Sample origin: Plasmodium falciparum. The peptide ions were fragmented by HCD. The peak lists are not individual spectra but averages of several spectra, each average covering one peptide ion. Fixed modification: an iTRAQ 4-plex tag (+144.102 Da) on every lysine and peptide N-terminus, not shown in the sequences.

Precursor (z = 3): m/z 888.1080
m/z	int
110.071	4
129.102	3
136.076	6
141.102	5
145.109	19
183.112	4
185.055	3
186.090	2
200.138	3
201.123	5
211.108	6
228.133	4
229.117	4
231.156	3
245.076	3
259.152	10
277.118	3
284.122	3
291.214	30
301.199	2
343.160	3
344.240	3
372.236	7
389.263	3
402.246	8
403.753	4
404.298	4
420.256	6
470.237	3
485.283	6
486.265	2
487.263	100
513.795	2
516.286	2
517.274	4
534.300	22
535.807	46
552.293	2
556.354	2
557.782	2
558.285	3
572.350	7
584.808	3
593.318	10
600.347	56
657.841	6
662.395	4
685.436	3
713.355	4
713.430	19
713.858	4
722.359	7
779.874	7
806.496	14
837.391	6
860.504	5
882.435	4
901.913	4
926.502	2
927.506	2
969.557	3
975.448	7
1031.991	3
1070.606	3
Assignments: 136.076 [imm Y], 145.109 [cleaved tag], 201.123 [int ID-CO], 229.117 [int ID], 231.156 [a1], 245.076 [int ED], 259.152 [b1], 277.118 [int FE], 291.214 [y1], 344.240 [a2], 372.236 [b2], 402.246 [y2-H2O], 403.753 [y4^2], 420.256 [y2], 470.237 [b3-NH3], 485.283 [y5^2], 487.263 [b3], 516.286 [y3-H2O], 517.274 [y3-NH3], 534.300 [y3], 535.807 [y6^2], 572.350 [a4], 584.808 [y7-NH3^2], 593.318 [y7^2], 600.347 [b4], 657.841 [y8^2], 685.436 [a5], 713.355 [y9-H2O^2], 713.430 [b5], 713.858 [y9-H2O^2 isotope], 722.359 [y9^2], 779.874 [y10^2], 806.496 [y4], 837.391 [y11^2], 860.504 [b6], 882.435 [p-NH3^3], 901.913 [y12^2], 969.557 [y5], 975.448 [y13^2], 1031.991 [y14^2], 1070.606 [y6]
Peptide: NIDLLFEDDEEDTYKNEK
Confidence: 0.99
Modifications: only the fixed ones; Formula: C108[13C]9H180N25[15N]3O42; Order not shown by the fragments: none